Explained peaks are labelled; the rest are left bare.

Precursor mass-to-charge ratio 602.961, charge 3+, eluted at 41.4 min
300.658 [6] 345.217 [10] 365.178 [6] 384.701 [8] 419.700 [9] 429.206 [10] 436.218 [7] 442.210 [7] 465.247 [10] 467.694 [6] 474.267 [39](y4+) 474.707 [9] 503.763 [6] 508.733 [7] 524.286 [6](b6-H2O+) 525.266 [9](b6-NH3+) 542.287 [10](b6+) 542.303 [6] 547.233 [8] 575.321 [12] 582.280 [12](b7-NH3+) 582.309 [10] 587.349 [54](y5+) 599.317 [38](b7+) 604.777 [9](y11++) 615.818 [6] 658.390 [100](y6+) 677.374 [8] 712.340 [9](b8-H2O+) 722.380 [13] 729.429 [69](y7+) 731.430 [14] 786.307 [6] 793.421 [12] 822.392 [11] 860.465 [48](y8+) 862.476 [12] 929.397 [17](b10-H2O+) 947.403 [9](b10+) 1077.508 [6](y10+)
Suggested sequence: QAVTAAGMGC[Carbamidomethyl]MAALEAVR (prob. 90%)
Mods: carbamidomethylation on C10 | Elemental formula: C73H127N23O24S3 | Theoretical neutral mass: 1805.8586 Da | Intensity explained: 66% | Source protein: Thioredoxin reductase (CCNA_02964, A0A0H3CAF0) | Protein's organism: Caulobacter vibrioides | Observed mass: 1805.861 Da

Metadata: Sample from Caulobacter vibrioides NA1000. Recorded for this sample: strain: NA1000; medium: PYE. Digested with trypsin. The instrument in this experiment was timsTOF Pro.